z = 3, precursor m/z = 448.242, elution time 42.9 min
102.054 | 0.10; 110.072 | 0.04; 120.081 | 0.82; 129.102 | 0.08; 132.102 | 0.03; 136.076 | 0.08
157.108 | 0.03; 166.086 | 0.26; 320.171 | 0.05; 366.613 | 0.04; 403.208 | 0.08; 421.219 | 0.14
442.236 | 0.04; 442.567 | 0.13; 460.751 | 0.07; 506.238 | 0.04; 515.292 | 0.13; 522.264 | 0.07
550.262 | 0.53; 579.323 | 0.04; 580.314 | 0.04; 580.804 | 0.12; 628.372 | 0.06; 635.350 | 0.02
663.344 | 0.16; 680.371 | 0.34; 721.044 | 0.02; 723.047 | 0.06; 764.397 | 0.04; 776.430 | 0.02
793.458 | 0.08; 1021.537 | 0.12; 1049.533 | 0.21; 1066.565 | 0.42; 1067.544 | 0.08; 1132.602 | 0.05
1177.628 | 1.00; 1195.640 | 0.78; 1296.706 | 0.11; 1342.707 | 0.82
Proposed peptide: RYTEITREKF (99%)
Mods: none | Molecular formula: C60H95N17O18 | Calculated monoisotopic mass: 1341.7041 Da | Explained intensity: 75% | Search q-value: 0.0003 | Observed mass: 1341.704 Da | Stretches of unproven order: R1-Y2
Matched peaks: imm E = 102.054; imm F = 120.081; imm Y = 136.076; y1 = 166.086; b2 = 320.171; b3-H2O = 403.208; b3 = 421.219; p-H2O(3+) = 442.236; p-NH3(3+) = 442.567; b7(2+) = 460.751; int(TREK) = 515.292; a4 = 522.264; b4 = 550.262; y4 = 579.323; b9-H2O(2+) = 580.314; b9-NH3(2+) = 580.804; a5 = 635.350; b5 = 663.344; y5 = 680.371; b6 = 764.397; y6-NH3 = 776.430; y6 = 793.458; a8 = 1021.537; b8 = 1049.533; b9 = 1177.628; p = 1342.707

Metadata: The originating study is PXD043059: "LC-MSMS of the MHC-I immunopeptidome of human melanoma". The sample originates from Homo sapiens. Sample details: extract: MHC class I immunoprecipitated peptides. Digestion protocol: none (no protease). Measurements were performed with orbitrap as the instrument.